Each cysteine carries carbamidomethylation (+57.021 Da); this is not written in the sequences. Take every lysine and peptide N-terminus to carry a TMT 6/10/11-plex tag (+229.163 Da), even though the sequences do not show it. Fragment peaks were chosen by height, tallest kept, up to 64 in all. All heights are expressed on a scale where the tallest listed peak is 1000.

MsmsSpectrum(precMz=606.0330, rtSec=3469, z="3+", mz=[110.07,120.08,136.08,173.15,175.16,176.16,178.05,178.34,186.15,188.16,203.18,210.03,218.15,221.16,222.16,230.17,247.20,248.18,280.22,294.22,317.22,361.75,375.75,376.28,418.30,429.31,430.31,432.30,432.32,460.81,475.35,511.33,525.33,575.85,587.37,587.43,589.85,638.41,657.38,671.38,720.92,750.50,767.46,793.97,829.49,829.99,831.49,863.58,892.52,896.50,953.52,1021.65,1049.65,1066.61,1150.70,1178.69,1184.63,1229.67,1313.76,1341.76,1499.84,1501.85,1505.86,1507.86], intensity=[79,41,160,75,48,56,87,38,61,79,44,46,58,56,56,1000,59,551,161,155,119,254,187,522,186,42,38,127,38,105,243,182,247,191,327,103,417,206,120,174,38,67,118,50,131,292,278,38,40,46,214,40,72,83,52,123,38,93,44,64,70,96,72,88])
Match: KYLGEEYVK
Chance of being right: 99%
Chemical formula: C77[13C]12H141N14[15N]3O22; Theoretical neutral mass: 1815.0751 Da; Explained intensity: 53%; Bond coverage: 8 of 8; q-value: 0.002; Measured neutral mass: 1815.077 Da; Termini: one end was not made by the enzyme; Order taken from the database: none
Fragment ions:
230.17	tag ion
376.28	y(1)
589.85	b(6)++
525.33	b(5)++
475.35	y(2)
953.52	y(6)
638.41	y(3)
375.75	b(2)++
671.38	b(7)++
136.08	imm(Y)
294.22	b(1)++
432.30	b(3)++
1178.69	b(6)
767.46	y(4)
460.81	b(4)++
587.43	b(1)
1229.67	y(8)
1066.61	y(7)
1049.65	b(5)
750.50	b(2)
1341.76	b(7)
1150.70	a(6)
896.50	y(5)
1313.76	a(7)
1021.65	a(5)
720.92	b(8)++
863.58	b(3)

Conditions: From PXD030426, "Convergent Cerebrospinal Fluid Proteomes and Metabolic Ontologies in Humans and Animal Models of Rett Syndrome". The study's record names Homo sapiens and Rattus norvegicus. Enzyme: trypsin. MS/MS on Orbitrap Fusion Lumos, fragmentation by HCD.